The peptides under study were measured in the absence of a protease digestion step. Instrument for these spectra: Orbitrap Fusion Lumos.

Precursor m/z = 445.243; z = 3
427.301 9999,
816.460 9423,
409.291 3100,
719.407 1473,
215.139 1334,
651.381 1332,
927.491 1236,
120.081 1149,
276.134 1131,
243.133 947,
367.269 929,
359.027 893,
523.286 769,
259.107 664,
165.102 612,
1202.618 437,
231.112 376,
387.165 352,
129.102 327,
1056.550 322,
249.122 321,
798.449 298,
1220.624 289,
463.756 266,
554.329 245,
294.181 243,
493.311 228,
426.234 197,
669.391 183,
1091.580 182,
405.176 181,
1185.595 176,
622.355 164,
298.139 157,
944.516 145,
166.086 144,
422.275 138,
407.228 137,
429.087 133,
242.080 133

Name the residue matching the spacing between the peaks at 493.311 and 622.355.
The residue mass of glutamate (E) is 129.043, which matches the gap of 129.044.

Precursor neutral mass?
Taking the proton mass 1.00728 off the m/z and then multiplying by 3 gives 1332.707 Da.

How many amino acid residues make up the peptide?
11 amino acid residues.

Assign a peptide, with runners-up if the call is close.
{"IEFQPPEAKKF": "99%"}

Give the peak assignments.
166.086 -> y1 +F; 294.181 -> y2 +K; 422.275 -> y3 +K; 493.311 -> y4 +A; 622.355 -> y5 +E; 719.407 -> y6 +P; 816.460 -> y7 +P; 944.516 -> y8 +Q; 1091.580 -> y9 +F; 1220.624 -> y10 +E; 243.133 -> b2 +IE; 798.449 -> y7-H2O; 927.491 -> y8-NH3; 463.756 -> y8-H2O++; 1202.618 -> y10-H2O; 215.139 -> a2; 276.134 -> int FQ; 298.139 -> int PEA; 387.165 -> int EFQ-H2O; 405.176 -> int EFQ; 426.234 -> int PEAK; 523.286 -> int PPEAK; 554.329 -> int PEAKK; 651.381 -> int PPEAKK; 120.081 -> imm. F

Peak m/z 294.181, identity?
Peak m/z 294.181 -> y2: the last 2 residues (KF), charge 1+.

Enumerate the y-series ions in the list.
y1, y2, y3, y4, y5, y6, y7, y8, y9 and y10.

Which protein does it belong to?
(E3-independent) E2 ubiquitin-conjugating enzyme (UBE2O, Q9C0C9), residues 944 to 954.